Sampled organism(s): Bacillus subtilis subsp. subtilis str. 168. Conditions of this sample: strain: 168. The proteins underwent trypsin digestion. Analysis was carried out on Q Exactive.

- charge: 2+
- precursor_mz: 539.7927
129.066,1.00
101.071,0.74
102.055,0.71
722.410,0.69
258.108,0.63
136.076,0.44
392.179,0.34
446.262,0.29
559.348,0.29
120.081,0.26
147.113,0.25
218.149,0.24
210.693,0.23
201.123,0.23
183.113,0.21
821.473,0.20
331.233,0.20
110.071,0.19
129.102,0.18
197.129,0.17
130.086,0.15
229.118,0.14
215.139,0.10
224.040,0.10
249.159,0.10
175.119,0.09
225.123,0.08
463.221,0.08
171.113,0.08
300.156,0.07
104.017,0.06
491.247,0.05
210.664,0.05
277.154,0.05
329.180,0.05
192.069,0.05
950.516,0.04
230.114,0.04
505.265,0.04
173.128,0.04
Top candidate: GAEVYLDLAK
Est. probability: 99%
Formula: C49H79N11O16
Theoretical neutral mass: 1077.5706 Da
Protein: Sporulation initiation inhibitor protein Soj (soj, P37522)
Location: 238-247
Taxon: Bacillus subtilis
Assigned peaks:
m/z 129.066: b2
m/z 101.071: a2
m/z 102.055: E immonium
m/z 722.410: y6
m/z 258.108: b3
m/z 136.076: Y immonium
m/z 392.179: int EVY
m/z 446.262: y4
m/z 559.348: y5
m/z 147.113: y1
m/z 218.149: y2
m/z 201.123: y2-NH3
m/z 821.473: y7
m/z 331.233: y3
m/z 129.102: y1-H2O
m/z 130.086: y1-NH3
m/z 229.118: int EV
m/z 249.159: int YL-CO
m/z 463.221: int AEVY
m/z 300.156: int AEV
m/z 491.247: int VYLD
m/z 277.154: int YL
m/z 950.516: y8
m/z 230.114: a3
m/z 505.265: int EVYL